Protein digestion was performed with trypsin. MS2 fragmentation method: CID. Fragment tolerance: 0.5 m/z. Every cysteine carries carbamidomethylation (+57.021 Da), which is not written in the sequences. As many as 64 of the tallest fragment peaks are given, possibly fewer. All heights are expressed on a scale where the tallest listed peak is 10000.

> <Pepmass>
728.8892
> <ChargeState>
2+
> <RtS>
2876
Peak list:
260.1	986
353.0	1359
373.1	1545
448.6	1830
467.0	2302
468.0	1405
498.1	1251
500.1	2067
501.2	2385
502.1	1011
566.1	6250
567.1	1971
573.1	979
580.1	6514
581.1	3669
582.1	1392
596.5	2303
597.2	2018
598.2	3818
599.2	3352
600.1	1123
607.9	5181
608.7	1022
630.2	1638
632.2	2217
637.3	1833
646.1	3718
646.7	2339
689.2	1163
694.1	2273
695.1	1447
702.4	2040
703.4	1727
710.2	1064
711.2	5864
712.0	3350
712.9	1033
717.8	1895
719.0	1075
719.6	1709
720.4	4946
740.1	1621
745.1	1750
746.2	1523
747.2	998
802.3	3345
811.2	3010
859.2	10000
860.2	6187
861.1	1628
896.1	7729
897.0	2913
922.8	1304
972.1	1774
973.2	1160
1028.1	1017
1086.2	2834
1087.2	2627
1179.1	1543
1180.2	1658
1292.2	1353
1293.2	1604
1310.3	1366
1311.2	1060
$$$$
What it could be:
- ELQNLNDEQLLK - 99%
Monoisotopic mass: 1455.7569 Da; Mass error: +4.7 ppm; Share of listed intensity explained: 36%; Cleavages seen: 10 of 11; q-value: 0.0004
Assignments: y(2) (260.1); b(3)-H2O (353.0); y(3) (373.1); b(4)-H2O (467.0); y(4) (501.2); y(4) isotope (502.1); b(5)-H2O (580.1); b(5) (598.2); y(10)(2+) (607.9); y(5) (630.2); b(6)-H2O (694.1); precursor-H2O(2+) (719.6); y(6) (745.1); y(7) (859.2); y(7) isotope (860.2); y(8) (972.1); y(8) isotope (973.2); y(9) (1086.2); b(11) (1310.3); b(11) isotope (1311.2)